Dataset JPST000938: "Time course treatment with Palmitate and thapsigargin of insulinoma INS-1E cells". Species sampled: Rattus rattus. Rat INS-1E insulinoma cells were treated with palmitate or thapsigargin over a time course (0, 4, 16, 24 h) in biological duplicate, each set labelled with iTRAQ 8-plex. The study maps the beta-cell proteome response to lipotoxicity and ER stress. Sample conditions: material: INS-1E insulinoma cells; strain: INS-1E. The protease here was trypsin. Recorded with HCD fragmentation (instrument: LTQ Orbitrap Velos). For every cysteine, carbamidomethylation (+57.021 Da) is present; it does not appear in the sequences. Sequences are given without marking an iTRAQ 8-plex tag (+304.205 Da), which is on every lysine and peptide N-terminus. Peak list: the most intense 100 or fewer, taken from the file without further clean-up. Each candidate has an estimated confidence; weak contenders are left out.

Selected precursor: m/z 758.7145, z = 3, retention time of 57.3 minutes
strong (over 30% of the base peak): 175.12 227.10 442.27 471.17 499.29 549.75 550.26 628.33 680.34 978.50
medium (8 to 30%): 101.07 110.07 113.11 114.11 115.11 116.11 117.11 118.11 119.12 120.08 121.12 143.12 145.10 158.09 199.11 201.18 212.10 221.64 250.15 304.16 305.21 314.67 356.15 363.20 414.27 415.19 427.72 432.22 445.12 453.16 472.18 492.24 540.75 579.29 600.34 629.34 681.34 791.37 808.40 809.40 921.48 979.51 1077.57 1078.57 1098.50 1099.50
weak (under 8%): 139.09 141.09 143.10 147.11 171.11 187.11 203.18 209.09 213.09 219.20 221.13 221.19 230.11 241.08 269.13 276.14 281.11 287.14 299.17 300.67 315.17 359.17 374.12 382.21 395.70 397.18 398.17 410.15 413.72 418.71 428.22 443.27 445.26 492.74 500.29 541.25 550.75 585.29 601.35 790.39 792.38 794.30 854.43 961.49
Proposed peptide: HGEPEEDVVGLQTFQER [99%]
Mods: only the fixed ones; Bond coverage: 16 of 16; Source protein: Nuclear pore complex protein Nup155 (Nup155, P37199); Location: 951-967; Order not fixed by the main ion series: none
Marked peaks:
Q immonium: 101.07
H immonium: 110.07
tag reporter: 113.11
tag reporter: 114.11
tag reporter: 115.11
tag reporter: 116.11
tag reporter: 117.11
tag reporter: 118.11
tag reporter: 119.12
tag reporter: 121.12
internal GL-CO: 143.12
y1-NH3: 158.09
internal GL: 171.11
y1: 175.12
internal EP-CO: 199.11
internal EP-H2O: 209.09
internal QT-H2O: 212.10
b1++: 221.64
internal EP: 227.10
internal QT: 230.11
b2++: 250.15
internal FQ: 276.14
y2-NH3: 287.14
internal GLQ: 299.17
y2: 304.16
whole tag: 305.21
b3++: 314.67
b3++ isotope: 315.17
internal EPE: 356.15
b4++: 363.20
internal EED: 374.12
y6-H2O++: 395.70
a1: 414.27
y3-NH3: 415.19
b5-H2O++: 418.71
b5++: 427.72
b5++ isotope: 428.22
y3: 432.22
b1: 442.27
b1 isotope: 443.27
internal PEED: 471.17
internal PEED isotope: 472.18
b6++: 492.24
b6++ isotope: 492.74
b2: 499.29
b2 isotope: 500.29
b7-H2O++: 540.75
b7-H2O++ isotope: 541.25
b7++: 549.75
b7++ isotope: 550.26
b7++ 2nd isotope: 550.75
y4: 579.29
a3: 600.34
a3 isotope: 601.35
b3: 628.33
b3 isotope: 629.34
y5: 680.34
y5 isotope: 681.34
y6-H2O: 790.39
y6-NH3: 791.37
y6-NH3 isotope: 792.38
y6: 808.40
y6 isotope: 809.40
b5: 854.43
y7: 921.48
y8-NH3: 961.49
y8: 978.50
y8 isotope: 979.51
y9: 1077.57
y9 isotope: 1078.57
b7: 1098.50
b7 isotope: 1099.50